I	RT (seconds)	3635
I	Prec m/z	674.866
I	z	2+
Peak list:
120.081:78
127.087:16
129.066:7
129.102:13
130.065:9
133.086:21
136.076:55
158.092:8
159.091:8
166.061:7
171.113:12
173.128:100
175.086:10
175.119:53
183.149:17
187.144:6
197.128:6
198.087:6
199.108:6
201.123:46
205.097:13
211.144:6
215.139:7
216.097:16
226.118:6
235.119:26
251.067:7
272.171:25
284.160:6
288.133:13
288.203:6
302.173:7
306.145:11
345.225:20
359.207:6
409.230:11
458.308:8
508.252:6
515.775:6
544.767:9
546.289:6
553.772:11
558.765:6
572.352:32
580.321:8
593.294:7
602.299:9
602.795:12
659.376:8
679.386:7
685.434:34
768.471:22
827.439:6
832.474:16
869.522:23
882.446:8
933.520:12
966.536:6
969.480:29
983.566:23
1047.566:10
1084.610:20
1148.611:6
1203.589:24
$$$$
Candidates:
* SLTNTM[Oxidation]INLGLR, probability 99%
Modified residues: oxidation on M6
Elemental formula: C56H101N17O19S
Monoisotopic mass: 1347.7180 Da
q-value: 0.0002
Taxon: Salpingoeca rosetta
Precursor neutral mass: 1347.717 Da
Residues whose order the peaks leave open: S1-L2
Assignments:
158.092  y1-NH3
173.128  a2
175.119  y1
201.123  b2
284.160  b3-H2O
288.203  y2
302.173  b3
345.225  y3
458.308  y4
515.775  y9-NH3 2+
572.352  y5
685.434  y6
768.471  y7-CH4SO
832.474  y7
869.522  y8-CH4SO
933.520  y8
983.566  y9-CH4SO
1047.566  y9
1084.610  y10-CH4SO
1148.611  y10

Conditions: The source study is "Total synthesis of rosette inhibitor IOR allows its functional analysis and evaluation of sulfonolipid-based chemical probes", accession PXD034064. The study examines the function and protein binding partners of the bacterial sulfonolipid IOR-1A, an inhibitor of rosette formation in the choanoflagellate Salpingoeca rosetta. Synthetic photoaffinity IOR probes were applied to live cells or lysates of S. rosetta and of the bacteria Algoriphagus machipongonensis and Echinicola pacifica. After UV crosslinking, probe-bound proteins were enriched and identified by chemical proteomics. Proteins were proteolysed with trypsin.